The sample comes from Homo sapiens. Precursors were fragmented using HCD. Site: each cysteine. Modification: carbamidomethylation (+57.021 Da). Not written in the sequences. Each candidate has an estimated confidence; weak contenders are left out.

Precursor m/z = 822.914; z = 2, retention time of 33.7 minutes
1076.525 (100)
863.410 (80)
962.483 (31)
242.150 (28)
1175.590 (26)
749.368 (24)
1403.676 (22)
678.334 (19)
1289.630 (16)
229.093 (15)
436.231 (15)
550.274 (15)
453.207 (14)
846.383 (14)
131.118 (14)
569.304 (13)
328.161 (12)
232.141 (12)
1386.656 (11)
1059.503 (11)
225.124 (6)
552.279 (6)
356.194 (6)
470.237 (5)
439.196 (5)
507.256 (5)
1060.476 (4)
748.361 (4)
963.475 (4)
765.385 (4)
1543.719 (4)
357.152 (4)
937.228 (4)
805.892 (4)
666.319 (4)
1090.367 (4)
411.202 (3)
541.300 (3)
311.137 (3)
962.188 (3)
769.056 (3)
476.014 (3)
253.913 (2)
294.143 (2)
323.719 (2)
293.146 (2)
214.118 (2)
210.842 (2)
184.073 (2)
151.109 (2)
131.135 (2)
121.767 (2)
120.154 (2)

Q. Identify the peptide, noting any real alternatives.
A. LQNNVNVNAQNGFGR - almost certain

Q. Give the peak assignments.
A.
214.118	int(NV)
225.124	b2-NH3
229.093	int(NN)
232.141	y2
242.150	b2
328.161	int(NNV)
356.194	b3
357.152	int(QNN)
436.231	y4
453.207	b4-NH3
470.237	b4
550.274	y5
552.279	b5-NH3
569.304	b5
666.319	b6-NH3
678.334	y6
749.368	y7
765.385	b7-NH3
846.383	y8-NH3
863.410	y8
962.483	y9
1059.503	y10-NH3
1076.525	y10
1175.590	y11
1289.630	y12
1386.656	y13-NH3
1403.676	y13

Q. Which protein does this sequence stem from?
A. Cyclin-dependent kinase 4 inhibitor C (CDKN2C, P42773), residues 25 to 39.